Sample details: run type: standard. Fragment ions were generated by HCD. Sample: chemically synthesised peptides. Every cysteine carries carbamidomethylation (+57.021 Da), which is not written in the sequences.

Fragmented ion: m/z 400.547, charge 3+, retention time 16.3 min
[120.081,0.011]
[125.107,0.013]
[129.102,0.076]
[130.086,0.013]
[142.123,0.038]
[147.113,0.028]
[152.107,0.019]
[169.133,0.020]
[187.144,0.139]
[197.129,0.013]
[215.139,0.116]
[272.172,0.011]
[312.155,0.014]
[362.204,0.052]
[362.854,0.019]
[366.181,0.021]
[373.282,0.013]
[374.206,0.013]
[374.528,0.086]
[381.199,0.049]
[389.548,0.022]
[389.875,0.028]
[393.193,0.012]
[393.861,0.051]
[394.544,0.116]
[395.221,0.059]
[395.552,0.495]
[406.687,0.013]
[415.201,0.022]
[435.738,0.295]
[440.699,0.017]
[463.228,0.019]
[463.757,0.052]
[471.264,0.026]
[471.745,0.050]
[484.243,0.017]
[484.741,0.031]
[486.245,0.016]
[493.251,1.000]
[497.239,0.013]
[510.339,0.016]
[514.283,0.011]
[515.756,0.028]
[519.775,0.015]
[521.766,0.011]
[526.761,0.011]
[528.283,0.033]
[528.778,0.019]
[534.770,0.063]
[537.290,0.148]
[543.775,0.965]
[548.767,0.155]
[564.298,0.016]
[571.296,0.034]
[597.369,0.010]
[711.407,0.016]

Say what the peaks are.
493.251 is y8²⁺; 543.775 is y9²⁺; 435.738 is y7²⁺; 187.144 is a2; 215.139 is b2; 394.544 is prec-H2O³⁺; 534.770 is y9-H2O²⁺; 362.204 is y6²⁺; 484.741 is y8-NH3²⁺; 362.854 is y9³⁺; 484.243 is y8-H2O²⁺; 312.155 is b3-H2O; 197.129 is b2-H2O; 272.172 is y2; 120.081 is immonium F

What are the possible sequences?
LTDFGHTRPR
Estimated confidence: very high, 99%